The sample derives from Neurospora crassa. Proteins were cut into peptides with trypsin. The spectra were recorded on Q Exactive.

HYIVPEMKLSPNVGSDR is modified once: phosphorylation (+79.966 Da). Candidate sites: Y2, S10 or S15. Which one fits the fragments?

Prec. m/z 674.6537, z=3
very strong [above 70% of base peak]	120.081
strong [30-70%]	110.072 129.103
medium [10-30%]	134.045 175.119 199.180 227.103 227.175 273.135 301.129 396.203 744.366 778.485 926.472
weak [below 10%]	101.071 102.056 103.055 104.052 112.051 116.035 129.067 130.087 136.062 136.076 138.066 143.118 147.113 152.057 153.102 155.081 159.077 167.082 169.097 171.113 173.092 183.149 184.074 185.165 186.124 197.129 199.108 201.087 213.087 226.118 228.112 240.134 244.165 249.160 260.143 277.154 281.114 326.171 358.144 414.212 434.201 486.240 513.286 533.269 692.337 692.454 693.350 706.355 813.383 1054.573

S10 fits y4 at 434.201, y5 at 533.269 and y7 at 744.366; the alternative, S15, fails to. For b2 at 301.129, b3 at 414.212 and b4 at 513.286, S10 gives a match and placement on Y2 gives none. The modification sits at S10, so the peptide is HYIVPEMKLS[Phospho]PNVGSDR.

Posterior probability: 99%
Ions assigned:
m/z 175.119: y1 +R
m/z 434.201: y4 +GSD
m/z 533.269: y5 +V
m/z 744.366: y7 +PN
m/z 301.129: b2 +HY
m/z 414.212: b3 +I
m/z 513.286: b4 +V
m/z 813.383: y8-H3PO4
m/z 926.472: y9-H3PO4
m/z 1054.573: y10-H3PO4
m/z 706.355: y13-H3PO4++
m/z 396.203: b3-H2O
m/z 273.135: a2
m/z 326.171: internal-VPE
m/z 358.144: internal-PEM
m/z 486.240: internal-PEMK
m/z 102.056: imm(E)
m/z 104.052: imm(M)
m/z 110.072: imm(H)
m/z 136.076: imm(Y)